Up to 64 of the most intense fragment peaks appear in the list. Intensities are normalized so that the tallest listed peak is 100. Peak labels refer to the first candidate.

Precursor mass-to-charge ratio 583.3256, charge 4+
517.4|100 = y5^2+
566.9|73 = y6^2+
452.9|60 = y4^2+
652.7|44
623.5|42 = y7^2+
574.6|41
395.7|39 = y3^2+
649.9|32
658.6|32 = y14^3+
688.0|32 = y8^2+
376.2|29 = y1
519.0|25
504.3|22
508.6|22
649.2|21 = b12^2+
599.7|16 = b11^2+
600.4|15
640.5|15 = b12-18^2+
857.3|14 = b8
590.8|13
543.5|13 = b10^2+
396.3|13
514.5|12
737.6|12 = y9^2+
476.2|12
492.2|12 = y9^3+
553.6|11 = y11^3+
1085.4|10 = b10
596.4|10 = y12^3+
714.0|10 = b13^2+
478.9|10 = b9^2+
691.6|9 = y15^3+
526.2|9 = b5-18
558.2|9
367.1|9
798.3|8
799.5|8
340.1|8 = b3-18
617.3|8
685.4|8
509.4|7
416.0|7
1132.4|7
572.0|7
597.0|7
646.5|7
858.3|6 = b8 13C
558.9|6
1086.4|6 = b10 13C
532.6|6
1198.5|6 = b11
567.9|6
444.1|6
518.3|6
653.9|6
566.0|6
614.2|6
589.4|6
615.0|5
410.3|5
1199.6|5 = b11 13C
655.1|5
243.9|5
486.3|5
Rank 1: EEVGEEAIVELVENGK(tmt)K(tmt)
Confidence: secure, 99%
Other possibilities: none
Mods: a TMT 6/10/11-plex tag on K16 and a TMT 6/10/11-plex tag on K17
Monoisotopic mass: 2329.2783 Da
Mass error: -2.1 ppm
Share of listed intensity explained: 59%
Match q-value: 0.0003
Source protein: Myosin-9 (MYH9, P35579)
Observed mass: 2329.273 Da

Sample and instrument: In terms of species, the sample is from Homo sapiens. Digestion enzyme: trypsin. Instrument and fragmentation method: Orbitrap Fusion, CID. Fragment masses are of low resolution, good to about 0.5 m/z.